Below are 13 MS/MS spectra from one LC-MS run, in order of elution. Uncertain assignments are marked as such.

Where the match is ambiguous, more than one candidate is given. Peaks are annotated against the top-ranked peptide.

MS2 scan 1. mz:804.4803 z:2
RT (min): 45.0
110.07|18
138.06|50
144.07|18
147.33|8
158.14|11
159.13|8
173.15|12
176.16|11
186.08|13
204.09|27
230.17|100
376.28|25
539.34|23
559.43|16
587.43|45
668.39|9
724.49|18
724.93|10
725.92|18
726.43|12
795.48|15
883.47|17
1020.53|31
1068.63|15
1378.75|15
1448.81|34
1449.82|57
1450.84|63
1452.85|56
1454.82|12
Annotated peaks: 376.28 y1 | 539.34 y2 | 668.39 y3 | 883.47 y5 | 1020.53 y6 | 587.43 b1 | 724.49 b2 | 1068.63 b5 | 559.43 a1 | 795.48 precursor-NH3++ | 110.07 immonium H | 230.17 tag ion
Proposed peptides:
1. [TMT6plex]-K[TMT6plex]HSQEYK[TMT6plex] at M+1 (very high, 98%)
Elemental formula: C64[13C]12H122N15[15N]3O19; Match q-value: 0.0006

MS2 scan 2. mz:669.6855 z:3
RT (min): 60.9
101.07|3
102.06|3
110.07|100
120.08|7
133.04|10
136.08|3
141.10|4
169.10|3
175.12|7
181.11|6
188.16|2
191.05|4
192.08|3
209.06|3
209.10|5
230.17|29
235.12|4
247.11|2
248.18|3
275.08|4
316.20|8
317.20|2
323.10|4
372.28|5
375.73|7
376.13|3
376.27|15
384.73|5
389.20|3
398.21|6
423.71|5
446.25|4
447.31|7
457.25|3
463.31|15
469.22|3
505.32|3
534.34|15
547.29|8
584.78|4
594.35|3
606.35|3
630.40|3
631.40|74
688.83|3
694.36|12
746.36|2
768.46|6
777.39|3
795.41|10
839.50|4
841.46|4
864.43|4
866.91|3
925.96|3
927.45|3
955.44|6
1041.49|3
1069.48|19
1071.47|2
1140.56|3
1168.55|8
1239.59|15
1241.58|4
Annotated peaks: 376.27 y1 | 463.31 y2 | 534.34 y3 | 631.40 y4 | 316.20 y4++ | 768.46 y5 | 384.73 y5++ | 839.50 y6 | 317.20 b1 | 446.25 b2 | 547.29 b3 | 694.36 b4 | 795.41 b5 | 955.44 b6 | 1069.48 b7 | 1168.55 b8 | 1239.59 b9 | 688.83 b10++ | 375.73 y5-H2O++ | 777.39 b5-H2O | 1041.49 a7 | 1140.56 a8 | 141.10 internal PA-CO | 169.10 internal PA | 181.11 internal AH-CO | 209.10 internal AH | 235.12 internal HP | 275.08 internal C[Carbamidomethyl]N | 376.13 internal TC[Carbamidomethyl]N | 102.06 immonium E | 110.07 immonium H | 120.08 immonium F | 133.04 immonium C(cam) | 230.17 tag ion
Proposed peptides:
1. [TMT6plex]-SETFTC[Carbamidomethyl]NVAHPASK[TMT6plex] (very high, 99%)
Elemental formula: C81[13C]8H141N21[15N]2O27S; Precursor mass error: +2.5 ppm; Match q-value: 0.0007; Termini: one end was not made by the enzyme

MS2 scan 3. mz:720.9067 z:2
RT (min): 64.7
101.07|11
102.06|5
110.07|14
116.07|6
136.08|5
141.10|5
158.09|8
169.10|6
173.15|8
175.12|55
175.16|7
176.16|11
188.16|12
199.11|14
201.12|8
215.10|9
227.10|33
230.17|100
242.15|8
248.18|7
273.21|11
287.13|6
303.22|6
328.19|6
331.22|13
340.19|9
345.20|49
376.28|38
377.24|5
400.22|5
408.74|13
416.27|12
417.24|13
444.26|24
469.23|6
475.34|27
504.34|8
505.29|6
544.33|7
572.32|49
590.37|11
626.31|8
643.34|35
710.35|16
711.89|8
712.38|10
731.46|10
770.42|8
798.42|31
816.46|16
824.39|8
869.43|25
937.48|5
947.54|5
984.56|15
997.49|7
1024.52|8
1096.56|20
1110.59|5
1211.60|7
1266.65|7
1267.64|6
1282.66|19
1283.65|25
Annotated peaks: 376.28 y1 | 504.34 y2 | 731.46 y4 | 947.54 y6 | 1110.59 y7 | 331.22 b1 | 710.35 b4 | 824.39 b5 | 937.48 b6 | 303.22 a1 | 711.89 precursor-H2O++ | 712.38 precursor-NH3++ | 101.07 immonium Q | 136.08 immonium Y | 230.17 tag ion
Proposed peptides:
1. [TMT6plex]-TYTDNLQK[TMT6plex] (high, 85%)
Elemental formula: C58[13C]8H107N13[15N]2O20; Precursor mass error: -2.6 ppm; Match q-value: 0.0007; From protein: Apolipoprotein A-IV (APOA4, A0A8P0SHW2); Termini: one end was not made by the enzyme

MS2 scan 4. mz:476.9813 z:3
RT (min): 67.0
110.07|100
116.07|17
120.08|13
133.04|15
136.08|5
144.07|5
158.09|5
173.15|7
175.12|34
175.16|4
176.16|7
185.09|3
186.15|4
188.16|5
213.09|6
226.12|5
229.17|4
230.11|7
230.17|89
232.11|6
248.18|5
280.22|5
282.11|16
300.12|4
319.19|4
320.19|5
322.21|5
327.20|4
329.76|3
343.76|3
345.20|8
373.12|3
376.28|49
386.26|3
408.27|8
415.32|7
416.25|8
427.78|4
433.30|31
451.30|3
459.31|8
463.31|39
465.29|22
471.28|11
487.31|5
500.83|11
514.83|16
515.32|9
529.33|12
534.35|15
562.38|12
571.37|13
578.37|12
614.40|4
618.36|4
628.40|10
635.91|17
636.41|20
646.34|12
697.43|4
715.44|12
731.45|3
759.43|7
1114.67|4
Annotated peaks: 175.12 y1 | 614.40 y5 | 343.76 b2++ | 408.27 b3++ | 465.29 b4++ | 514.83 b5++ | 571.37 b6++ | 158.09 y1-NH3 | 230.17 tag ion
Proposed peptides:
1. [TMT6plex]-K[TMT6plex]VENVLIR (moderate, 80%)

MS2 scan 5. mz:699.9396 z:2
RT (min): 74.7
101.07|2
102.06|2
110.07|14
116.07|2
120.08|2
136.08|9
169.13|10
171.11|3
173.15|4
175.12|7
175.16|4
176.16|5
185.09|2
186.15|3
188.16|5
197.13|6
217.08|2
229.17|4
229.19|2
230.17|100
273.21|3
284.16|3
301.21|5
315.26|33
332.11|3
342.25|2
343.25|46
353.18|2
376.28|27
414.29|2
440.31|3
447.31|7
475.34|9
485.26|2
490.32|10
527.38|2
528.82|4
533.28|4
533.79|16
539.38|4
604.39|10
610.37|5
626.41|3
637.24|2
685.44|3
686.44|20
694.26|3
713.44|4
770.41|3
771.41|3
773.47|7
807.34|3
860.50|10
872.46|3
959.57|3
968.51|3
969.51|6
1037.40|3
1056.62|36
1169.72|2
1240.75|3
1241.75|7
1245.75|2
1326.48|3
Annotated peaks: 376.28 y1 | 490.32 y2 | 686.44 y4 | 773.47 y5 | 860.50 y6 | 959.57 y7 | 1056.62 y8 | 528.82 y8++ | 343.25 b1 | 440.31 b2 | 539.38 b3 | 626.41 b4 | 713.44 b5 | 315.26 a1 | 685.44 a5 | 284.16 internal PVS | 230.17 tag ion
Proposed peptides:
1. [TMT6plex]-LPVSSPVNK[TMT6plex] (very high, 99%)
Elemental formula: C58[13C]8H113N13[15N]2O17; Precursor mass error: -0.1 ppm; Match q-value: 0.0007; Termini: one end was not made by the enzyme

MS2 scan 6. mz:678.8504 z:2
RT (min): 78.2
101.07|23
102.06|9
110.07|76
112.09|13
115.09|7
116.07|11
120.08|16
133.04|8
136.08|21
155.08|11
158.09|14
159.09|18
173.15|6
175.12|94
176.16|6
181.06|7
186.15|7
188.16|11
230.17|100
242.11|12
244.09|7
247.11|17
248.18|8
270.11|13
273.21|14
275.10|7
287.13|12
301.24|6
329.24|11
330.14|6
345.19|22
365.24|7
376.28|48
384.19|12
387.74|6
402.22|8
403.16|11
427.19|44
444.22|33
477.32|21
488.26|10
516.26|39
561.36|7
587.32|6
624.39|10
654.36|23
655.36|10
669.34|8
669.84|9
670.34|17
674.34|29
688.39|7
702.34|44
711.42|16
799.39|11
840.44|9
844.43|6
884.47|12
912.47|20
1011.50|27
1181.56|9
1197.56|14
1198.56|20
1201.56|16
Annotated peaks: 175.12 y1 | 444.22 y4 | 654.36 y6 | 840.44 y7 | 1011.50 y9 | 345.19 b1 | 402.22 b2 | 516.26 b3 | 702.34 b4 | 799.39 b5 | 912.47 b6 | 158.09 y1-NH3 | 330.14 y3-NH3 | 427.19 y4-NH3 | 488.26 a3 | 674.34 a4 | 669.34 precursor-H2O++ | 669.84 precursor-NH3++ | 270.11 internal PGD | 112.09 immonium R-NH3 | 159.09 immonium W | 230.17 tag ion | 670.34 precursor-NH3++ 13C
Proposed peptides:
1. [TMT6plex]-DGNWPIPGDR at M+1 (very high, 99%)
Elemental formula: C57[13C]4H91N16[15N]O18; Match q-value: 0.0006

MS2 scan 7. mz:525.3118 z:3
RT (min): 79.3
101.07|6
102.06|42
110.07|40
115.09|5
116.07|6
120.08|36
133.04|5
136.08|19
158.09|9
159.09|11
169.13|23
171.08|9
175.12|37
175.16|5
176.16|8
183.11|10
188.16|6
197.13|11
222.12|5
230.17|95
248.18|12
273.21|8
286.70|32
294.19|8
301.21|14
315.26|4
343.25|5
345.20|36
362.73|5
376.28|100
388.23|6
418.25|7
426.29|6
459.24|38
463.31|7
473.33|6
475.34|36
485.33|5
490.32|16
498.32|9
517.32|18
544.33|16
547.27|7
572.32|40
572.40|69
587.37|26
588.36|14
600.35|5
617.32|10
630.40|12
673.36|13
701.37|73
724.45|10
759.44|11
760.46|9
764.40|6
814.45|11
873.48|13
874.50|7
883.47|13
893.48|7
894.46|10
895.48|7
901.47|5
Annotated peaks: 376.28 y1 | 475.34 y2 | 572.40 y3 | 286.70 y3++ | 345.20 b1 | 459.24 b2 | 572.32 b3 | 701.37 b4 | 814.45 b5 | 901.47 b6 | 883.47 b6-H2O | 544.33 a3 | 873.48 a6 | 169.13 internal PV-CO | 197.13 internal PV | 102.06 immonium E | 230.17 tag ion
Proposed peptides:
1. [TMT6plex]-N[Deamidated]NLELSTPVK[TMT6plex] (very high, 98%)
Elemental formula: C64[13C]8H122N14[15N]2O22; Precursor mass error: +0.4 ppm; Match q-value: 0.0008

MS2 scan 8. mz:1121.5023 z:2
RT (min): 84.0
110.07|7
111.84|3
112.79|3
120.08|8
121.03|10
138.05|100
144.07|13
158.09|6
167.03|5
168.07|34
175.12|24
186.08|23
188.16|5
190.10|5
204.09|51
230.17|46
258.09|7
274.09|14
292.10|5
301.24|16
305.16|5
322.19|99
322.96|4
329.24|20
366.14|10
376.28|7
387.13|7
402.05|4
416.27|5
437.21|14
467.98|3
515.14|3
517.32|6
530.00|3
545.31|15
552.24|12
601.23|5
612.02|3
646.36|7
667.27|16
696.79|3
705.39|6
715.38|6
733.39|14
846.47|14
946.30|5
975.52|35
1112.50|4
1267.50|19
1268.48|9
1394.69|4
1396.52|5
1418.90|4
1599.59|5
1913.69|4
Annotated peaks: 175.12 y1 | 322.19 y2 | 437.21 y3 | 552.24 y4 | 667.27 y5 | 1267.50 y10 | 1396.52 y11 | 329.24 b1 | 416.27 b2 | 545.31 b3 | 646.36 b4 | 733.39 b5 | 846.47 b6 | 975.52 b7 | 158.09 y1-NH3 | 305.16 y2-NH3 | 715.38 b5-H2O | 301.24 a1 | 517.32 a3 | 705.39 a5 | 1112.50 precursor-H2O++ | 258.09 internal PC[Carbamidomethyl] | 387.13 internal EPC[Carbamidomethyl] | 601.23 internal PC[Carbamidomethyl]EVD | 120.08 immonium F | 230.17 tag ion
Proposed peptides:
1. [TMT6plex]-VSETSLEPC[Carbamidomethyl]EVDDDDFR (very high, 99%)
Elemental formula: C90[13C]4H145N22[15N]O38S; Precursor mass error: -2.0 ppm; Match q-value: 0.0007; From protein: Monocyte differentiation antigen CD14 (CD14, A0A8C0RD82); Termini: one end was not made by the enzyme

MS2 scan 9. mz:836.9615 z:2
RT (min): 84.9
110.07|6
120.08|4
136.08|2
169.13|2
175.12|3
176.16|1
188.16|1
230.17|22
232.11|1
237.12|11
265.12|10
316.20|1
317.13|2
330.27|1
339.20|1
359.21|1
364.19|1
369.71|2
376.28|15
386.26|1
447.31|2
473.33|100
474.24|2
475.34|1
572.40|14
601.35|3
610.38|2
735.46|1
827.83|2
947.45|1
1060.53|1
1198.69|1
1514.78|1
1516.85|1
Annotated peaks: 175.12 y1 | 1198.69 y11 | 359.21 b1 | 474.24 b2 | 947.45 b7 | 1060.53 b8 | 230.17 tag ion
Proposed peptides:
1. [TMT6plex]-EDSVEASLPLQVR at M+1 (moderate, 80%)

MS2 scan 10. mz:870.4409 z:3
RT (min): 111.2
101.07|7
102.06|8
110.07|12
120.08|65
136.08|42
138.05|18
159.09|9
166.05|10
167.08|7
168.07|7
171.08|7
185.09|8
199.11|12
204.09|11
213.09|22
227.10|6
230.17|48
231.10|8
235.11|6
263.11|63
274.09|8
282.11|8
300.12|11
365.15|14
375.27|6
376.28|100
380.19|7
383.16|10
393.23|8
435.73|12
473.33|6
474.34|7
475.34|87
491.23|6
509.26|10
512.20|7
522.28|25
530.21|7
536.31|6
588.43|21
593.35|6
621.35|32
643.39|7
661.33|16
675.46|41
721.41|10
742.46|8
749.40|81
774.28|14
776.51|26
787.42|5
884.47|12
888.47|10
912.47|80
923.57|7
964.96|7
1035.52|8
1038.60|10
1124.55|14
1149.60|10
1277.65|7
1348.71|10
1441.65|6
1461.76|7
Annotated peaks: 376.28 y1 | 475.34 y2 | 588.43 y3 | 675.46 y4 | 776.51 y5 | 923.57 y6 | 1038.60 y7 | 393.23 b1 | 522.28 b2 | 621.35 b3 | 749.40 b4 | 912.47 b5 | 1124.55 b7 | 593.35 a3 | 721.41 a4 | 884.47 a5 | 185.09 internal PD-CO | 213.09 internal PD | 231.10 internal TE | 282.11 internal PDS-H2O | 300.12 internal PDS | 530.21 internal PDSTE | 101.07 immonium Q | 102.06 immonium E | 120.08 immonium F | 136.08 immonium Y | 230.17 tag ion
Proposed peptides:
1. [TMT6plex]-YEVQYPDSTEEDFTSLVK[TMT6plex] at M+1 (very high, 99%)
Elemental formula: C112[13C]8H180N22[15N]2O40; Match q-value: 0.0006

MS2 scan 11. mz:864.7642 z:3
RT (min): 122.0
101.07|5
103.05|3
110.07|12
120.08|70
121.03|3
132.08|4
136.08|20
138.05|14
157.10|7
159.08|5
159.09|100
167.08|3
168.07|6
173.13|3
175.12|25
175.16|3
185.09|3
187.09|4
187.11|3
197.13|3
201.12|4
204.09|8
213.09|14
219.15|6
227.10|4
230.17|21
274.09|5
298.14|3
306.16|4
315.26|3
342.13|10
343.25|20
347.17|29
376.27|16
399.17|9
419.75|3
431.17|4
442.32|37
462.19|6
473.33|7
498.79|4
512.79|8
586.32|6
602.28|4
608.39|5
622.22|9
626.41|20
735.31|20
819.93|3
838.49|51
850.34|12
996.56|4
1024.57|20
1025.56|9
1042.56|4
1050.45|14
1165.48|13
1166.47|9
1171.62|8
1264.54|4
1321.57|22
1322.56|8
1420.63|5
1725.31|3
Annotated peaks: 175.12 y1 | 347.17 y3 | 462.19 y4 | 622.22 y5 | 735.31 y6 | 850.34 y7 | 1050.45 y9 | 1165.48 y10 | 1264.54 y11 | 1321.57 y12 | 1420.63 y13 | 343.25 b1 | 442.32 b2 | 626.41 b4 | 838.49 b6 | 1024.57 b7 | 1171.62 b8 | 608.39 b4-H2O | 315.26 a1 | 157.10 internal VG | 167.08 internal PS-H2O | 173.13 internal SL-CO | 185.09 internal PS | 197.13 internal VP | 201.12 internal SL | 213.09 internal PD | 399.17 internal PDW | 120.08 immonium F | 159.09 immonium W | 230.17 tag ion
Proposed peptides:
1. [TMT6plex]-IVPSPDWFVGVDSLDLC[Carbamidomethyl]DGDR at M+1 (very high, 99%)
Elemental formula: C112[13C]4H176N27[15N]O37S; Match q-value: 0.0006

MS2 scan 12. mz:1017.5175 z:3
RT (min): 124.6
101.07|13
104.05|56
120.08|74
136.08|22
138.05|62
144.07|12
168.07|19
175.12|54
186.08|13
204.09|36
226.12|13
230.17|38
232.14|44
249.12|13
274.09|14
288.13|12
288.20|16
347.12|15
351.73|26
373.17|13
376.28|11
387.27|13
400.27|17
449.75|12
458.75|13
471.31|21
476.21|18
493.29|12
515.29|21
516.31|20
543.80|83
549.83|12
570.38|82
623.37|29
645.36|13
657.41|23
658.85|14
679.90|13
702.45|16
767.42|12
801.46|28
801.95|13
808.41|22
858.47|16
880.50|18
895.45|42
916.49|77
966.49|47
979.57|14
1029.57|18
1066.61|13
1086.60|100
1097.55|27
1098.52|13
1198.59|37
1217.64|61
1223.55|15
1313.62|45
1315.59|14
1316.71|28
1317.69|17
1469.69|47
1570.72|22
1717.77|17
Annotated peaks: 175.12 y1 | 288.20 y2 | 387.27 y3 | 516.31 y4 | 645.36 y5 | 808.41 y6 | 895.45 y7 | 966.49 y8 | 1097.55 y9 | 1198.59 y10 | 1313.62 y11 | 1469.69 y13 | 1570.72 y14 | 400.27 b2 | 471.31 b3 | 570.38 b4 | 657.41 b5 | 801.46 b7 | 916.49 b8 | 1029.57 b9 | 1086.60 b10 | 249.12 internal FT | 347.12 internal SGSD | 373.17 internal GSDL | 104.05 immonium M | 120.08 immonium F | 136.08 immonium Y | 230.17 tag ion
Proposed peptides:
1. [TMT6plex]-GIAVSGSDLGM[Oxidation]VFTGVDTMASYEEVLR at M+1 (moderate, 80%)
2. [TMT6plex]-GIAVSGSDLGMVFTGVDTM[Oxidation]ASYEEVLR at M+1 (very low, 10%)

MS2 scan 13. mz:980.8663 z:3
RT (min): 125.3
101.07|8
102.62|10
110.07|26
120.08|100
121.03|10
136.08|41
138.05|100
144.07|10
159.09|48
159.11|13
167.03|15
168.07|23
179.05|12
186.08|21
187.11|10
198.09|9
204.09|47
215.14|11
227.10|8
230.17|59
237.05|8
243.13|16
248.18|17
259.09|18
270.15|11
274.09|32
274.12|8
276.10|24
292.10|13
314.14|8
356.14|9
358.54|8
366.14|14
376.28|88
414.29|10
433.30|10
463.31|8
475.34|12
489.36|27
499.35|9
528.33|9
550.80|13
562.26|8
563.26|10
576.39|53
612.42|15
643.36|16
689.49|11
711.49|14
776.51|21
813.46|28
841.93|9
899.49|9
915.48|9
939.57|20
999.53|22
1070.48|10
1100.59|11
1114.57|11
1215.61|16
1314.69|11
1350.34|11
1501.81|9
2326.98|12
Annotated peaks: 376.28 y1 | 489.36 y2 | 576.39 y3 | 689.49 y4 | 776.51 y5 | 939.57 y6 | 414.29 b2 | 528.33 b3 | 643.36 b4 | 813.46 b6 | 999.53 b7 | 136.08 immonium Y | 159.09 immonium W | 230.17 tag ion
Proposed peptides:
1. [TMT6plex]-AINN[Deamidated]GLWNTVSVEELEYSISIK[TMT6plex] at M+2 (moderate, 80%)

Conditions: Sampled organism(s): Canis lupus familiaris. Sample conditions: material: cerebrospinal fluid. Proteins were digested with trypsin. Acquisition instrument: Q Exactive Plus.